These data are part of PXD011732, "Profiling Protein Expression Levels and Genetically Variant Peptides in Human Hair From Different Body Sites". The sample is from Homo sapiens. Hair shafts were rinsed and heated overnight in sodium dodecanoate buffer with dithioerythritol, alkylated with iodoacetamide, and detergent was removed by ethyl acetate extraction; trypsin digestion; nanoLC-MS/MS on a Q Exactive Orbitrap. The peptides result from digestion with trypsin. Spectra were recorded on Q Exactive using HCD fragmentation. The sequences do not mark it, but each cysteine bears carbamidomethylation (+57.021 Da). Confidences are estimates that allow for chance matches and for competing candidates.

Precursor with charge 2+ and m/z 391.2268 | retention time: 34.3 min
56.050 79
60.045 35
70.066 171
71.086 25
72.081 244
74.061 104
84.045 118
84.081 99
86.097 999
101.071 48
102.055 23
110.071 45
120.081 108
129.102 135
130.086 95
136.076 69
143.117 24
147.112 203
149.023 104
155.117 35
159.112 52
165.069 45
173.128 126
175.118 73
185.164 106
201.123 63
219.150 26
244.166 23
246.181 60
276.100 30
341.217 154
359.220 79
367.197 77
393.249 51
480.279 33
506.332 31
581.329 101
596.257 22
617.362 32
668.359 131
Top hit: LSTLGYK
Conf.: firm
Modified residues: none; Elemental formula: C36H60N8O11; Calculated mass: 780.4382 Da; Cleavages seen: 5 of 6; Protein: Keratin-associated protein 24-1 (KRTAP24-1, Q3LI83); Protein positions: 170-176; Order not shown by the fragments: G5-Y6
Fragment annotation:
56.050 79 unknown
60.045 35 imm(S)
70.066 171 unknown
71.086 25 unknown
72.081 244 unknown
74.061 104 imm(T)
84.045 118 unknown
84.081 99 imm(K-NH3)
86.097 999 imm(L/I)
101.071 48 unknown
102.055 23 unknown
110.071 45 unknown
120.081 108 unknown
129.102 135 y1-H2O
130.086 95 y1-NH3
136.076 69 imm(Y)
143.117 24 unknown
147.112 203 y1
149.023 104 unknown
155.117 35 unknown
159.112 52 unknown
165.069 45 unknown
173.128 126 a2
175.118 73 unknown
185.164 106 unknown
201.123 63 b2
219.150 26 unknown
244.166 23 unknown
246.181 60 unknown
276.100 30 unknown
341.217 154 unknown
359.220 79 unknown
367.197 77 y3
393.249 51 unknown
480.279 33 y4
506.332 31 unknown
581.329 101 y5
596.257 22 unknown
617.362 32 unknown
668.359 131 y6